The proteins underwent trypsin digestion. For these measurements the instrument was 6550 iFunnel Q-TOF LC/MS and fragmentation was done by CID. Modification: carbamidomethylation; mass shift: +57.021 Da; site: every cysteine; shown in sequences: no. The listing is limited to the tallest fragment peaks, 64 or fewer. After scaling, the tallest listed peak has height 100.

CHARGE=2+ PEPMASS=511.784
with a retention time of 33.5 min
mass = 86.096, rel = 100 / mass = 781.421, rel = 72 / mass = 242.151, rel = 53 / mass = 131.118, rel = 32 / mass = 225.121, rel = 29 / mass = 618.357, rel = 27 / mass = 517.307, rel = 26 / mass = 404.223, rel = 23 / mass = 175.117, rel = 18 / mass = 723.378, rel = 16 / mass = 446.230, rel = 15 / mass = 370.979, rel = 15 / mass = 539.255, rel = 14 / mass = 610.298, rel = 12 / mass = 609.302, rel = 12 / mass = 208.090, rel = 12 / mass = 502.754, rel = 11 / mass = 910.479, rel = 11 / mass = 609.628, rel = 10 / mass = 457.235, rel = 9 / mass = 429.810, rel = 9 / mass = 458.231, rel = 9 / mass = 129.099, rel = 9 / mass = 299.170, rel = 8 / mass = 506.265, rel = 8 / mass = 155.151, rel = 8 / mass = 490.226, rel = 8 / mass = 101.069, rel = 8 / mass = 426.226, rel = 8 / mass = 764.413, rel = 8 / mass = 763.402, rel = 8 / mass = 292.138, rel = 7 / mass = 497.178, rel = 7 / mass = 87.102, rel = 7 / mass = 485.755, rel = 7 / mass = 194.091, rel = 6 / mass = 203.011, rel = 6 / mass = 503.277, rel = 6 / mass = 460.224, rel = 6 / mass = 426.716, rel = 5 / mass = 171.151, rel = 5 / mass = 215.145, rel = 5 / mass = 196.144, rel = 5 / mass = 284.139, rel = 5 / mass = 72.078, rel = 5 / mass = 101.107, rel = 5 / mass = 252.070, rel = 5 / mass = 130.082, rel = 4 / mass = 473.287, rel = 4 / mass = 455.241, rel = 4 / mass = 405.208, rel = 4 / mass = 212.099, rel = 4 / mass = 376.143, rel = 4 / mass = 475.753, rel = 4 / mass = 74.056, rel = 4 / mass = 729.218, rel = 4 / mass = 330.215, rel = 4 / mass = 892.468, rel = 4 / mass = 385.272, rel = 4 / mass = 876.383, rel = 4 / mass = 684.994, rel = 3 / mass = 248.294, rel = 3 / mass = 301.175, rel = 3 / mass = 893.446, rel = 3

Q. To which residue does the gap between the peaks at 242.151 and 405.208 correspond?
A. The difference is 163.057, which corresponds to tyrosine (Y), residue mass 163.063.

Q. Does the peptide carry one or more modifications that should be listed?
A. The answer is no.

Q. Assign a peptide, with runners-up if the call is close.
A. {"IQYTIQTR": 0.99}

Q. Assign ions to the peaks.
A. immonium L/I 86.096, immonium Q 101.069, y_1 175.117, b_2-NH3 225.121, b_2 242.151, y_3 404.223, b_3 405.208, y_7-H2O++ 446.230, y_7++ 455.241, prec-NH3++ 503.277, b_4 506.265, y_4 517.307, y_5 618.357, y_6-H2O 763.402, y_6 781.421, y_7-NH3 892.468

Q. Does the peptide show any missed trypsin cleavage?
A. No, none.

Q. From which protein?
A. ATP synthase 24 kDa subunit (L484_005188, W9QC63, Morus notabilis), residues 206 to 213.

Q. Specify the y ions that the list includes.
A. y1, y3, y4, y5, y6 and y7.

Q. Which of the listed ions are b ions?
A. b2, b3 and b4.